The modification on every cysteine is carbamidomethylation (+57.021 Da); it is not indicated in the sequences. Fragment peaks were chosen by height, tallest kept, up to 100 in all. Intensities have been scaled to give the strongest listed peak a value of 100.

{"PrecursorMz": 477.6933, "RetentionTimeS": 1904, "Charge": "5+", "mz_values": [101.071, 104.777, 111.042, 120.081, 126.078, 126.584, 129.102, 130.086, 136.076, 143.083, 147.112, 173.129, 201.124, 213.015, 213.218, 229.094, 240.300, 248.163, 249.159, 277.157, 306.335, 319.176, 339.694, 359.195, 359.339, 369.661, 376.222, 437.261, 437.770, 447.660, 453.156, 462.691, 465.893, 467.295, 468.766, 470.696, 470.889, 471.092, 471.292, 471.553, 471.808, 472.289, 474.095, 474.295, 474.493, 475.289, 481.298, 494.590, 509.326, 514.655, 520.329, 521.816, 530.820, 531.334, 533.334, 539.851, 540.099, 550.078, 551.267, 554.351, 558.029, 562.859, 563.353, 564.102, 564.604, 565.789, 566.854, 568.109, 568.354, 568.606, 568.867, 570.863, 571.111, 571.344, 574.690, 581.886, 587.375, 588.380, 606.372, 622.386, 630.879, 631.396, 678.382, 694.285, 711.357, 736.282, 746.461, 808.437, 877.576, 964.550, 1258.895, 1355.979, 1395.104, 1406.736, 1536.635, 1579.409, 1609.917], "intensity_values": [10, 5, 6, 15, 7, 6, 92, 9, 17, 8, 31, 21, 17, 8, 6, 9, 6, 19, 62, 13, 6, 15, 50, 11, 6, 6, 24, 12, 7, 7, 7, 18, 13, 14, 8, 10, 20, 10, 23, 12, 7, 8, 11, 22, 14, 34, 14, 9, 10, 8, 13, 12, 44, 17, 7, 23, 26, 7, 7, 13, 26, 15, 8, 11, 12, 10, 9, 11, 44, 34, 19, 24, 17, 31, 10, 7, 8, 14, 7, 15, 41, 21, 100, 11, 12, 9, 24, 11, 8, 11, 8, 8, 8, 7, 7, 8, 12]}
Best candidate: NNSRIKLGLKSLVSKGTLVQTK (moderate); or NNSRIKLGIKSLVSKGTLVQTK (very low)
These differ only by I and L, which have the same mass.
Observed mass: 2383.430 Da
Explained peaks, assuming the first:
147.112 y1
248.163 y2
376.222 y3
475.289 y4
588.380 y5
746.461 y7
437.770 y8^2+
481.298 y9^2+
530.820 y10^2+
587.375 y11^2+
630.879 y12^2+
520.329 y15^3+
558.029 y16^3+
229.094 b2
562.859 b10^2+
606.372 b11^2+
129.102 y1-18
130.086 y1-17
359.195 y3-17
571.344 y5-17
472.289 y9-18^2+
521.816 y10-18^2+
554.351 b10-17^2+
474.095 prec-18^5+
474.295 prec-17^5+
101.071 imm Q
474.493 prec-17^5+ isotope

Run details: The material is from Homo sapiens. For digestion, trypsin was used. The technique used to fragment the peptides was HCD.